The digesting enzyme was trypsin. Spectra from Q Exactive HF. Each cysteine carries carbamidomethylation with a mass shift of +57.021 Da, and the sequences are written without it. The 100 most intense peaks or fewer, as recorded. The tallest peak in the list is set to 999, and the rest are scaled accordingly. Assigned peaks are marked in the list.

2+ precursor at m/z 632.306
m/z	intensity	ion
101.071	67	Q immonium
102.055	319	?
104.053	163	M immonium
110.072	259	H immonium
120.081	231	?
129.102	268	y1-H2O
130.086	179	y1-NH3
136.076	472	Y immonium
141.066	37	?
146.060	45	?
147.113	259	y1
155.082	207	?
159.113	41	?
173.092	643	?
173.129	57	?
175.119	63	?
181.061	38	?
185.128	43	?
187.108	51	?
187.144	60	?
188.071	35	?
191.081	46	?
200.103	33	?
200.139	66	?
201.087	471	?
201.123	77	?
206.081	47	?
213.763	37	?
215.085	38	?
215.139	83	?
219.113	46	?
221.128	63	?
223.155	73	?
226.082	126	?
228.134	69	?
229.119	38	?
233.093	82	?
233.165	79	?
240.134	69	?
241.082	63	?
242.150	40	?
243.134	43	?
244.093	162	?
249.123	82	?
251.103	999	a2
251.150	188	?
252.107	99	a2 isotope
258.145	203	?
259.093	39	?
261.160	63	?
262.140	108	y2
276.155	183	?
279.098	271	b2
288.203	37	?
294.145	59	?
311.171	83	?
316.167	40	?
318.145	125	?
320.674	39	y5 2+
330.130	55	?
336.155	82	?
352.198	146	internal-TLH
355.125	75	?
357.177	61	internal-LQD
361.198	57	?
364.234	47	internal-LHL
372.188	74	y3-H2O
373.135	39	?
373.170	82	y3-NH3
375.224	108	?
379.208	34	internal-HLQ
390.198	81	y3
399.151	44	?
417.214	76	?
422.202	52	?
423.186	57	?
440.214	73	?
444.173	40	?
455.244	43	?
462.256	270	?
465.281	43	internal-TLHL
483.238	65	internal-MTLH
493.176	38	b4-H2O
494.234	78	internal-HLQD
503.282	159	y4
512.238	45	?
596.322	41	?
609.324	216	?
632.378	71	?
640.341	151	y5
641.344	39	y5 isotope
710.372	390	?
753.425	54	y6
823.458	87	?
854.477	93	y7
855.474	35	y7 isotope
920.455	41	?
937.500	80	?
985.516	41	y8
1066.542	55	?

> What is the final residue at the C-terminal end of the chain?
K = lysine.

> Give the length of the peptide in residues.
Residues: 10.

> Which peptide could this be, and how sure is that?
DYMTLHLQDK
Est. probability: 0.99

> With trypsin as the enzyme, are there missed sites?
Missed cleavages: none.

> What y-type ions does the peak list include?
y1, y2, y3, y4, y5, y6, y7 and y8.

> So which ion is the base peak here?
m/z 251.103 is labelled a2, which refers to the first 2 residues (DY), charge 1+, minus CO.